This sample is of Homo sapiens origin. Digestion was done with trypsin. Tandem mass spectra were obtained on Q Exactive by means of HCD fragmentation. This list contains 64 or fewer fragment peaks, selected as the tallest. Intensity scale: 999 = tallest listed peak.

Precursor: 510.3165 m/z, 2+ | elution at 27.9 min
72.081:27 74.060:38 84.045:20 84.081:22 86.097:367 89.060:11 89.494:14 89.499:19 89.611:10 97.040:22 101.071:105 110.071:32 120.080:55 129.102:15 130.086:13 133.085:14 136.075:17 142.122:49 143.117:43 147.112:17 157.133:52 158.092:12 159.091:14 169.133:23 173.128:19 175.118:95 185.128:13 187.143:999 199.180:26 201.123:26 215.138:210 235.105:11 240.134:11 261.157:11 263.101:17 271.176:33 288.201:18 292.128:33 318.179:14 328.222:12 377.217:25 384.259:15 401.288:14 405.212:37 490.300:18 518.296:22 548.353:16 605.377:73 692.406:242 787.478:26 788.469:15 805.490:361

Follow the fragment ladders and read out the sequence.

The precursor is at m/z 510.3165, its charge is 2+, and its neutral mass is 1018.618 Da.

Start at 19.018 (water plus a proton) and follow the y series from the C-terminus:
y1 175.118: +156.100 = R
y2 288.201: +113.083 = L/I
y3 401.288: +113.087 = L/I
y4 548.353: +147.065 = F
y5 605.377: +57.024 = G
y6 692.406: +87.029 = S
y7 805.490: +113.084 = L/I
From the last y ion to the whole peptide (MH+): 214.14 = a gap that may be L/I + T (this step gives no order)

b fragments, read from the N-terminus, starting with one proton (1.007):
b2 215.138: +214.131 = a gap that may be L/I + T (this step gives no order)
b3 328.222: +113.084 = L/I

Reading, N- to C-terminus: [gap 214.131]LSGFLLR (unresolved stretches are given as masses). L is written for L/I.

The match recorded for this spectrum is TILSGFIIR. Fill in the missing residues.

214.131: TI, 214.132 by calculation
Total: 1018.618 Da calculated, 1018.618 Da from the precursor.

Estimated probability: 0.99
Ion assignments:
74.06  a1
86.10  imm. L/I
120.08  imm. F
158.09  y1-NH3
173.13  internal-LS-CO
175.12  y1
187.14  a2
201.12  internal-LS
215.14  b2
261.16  internal-FI
271.18  y2-NH3
288.20  y2
292.13  internal-SGF
318.18  internal-GFI
328.22  b3
384.26  y3-NH3
401.29  y3
405.21  internal-LSGF
548.35  y4
605.38  y5
692.41  y6
787.48  y7-H2O
788.47  y7-NH3
805.49  y7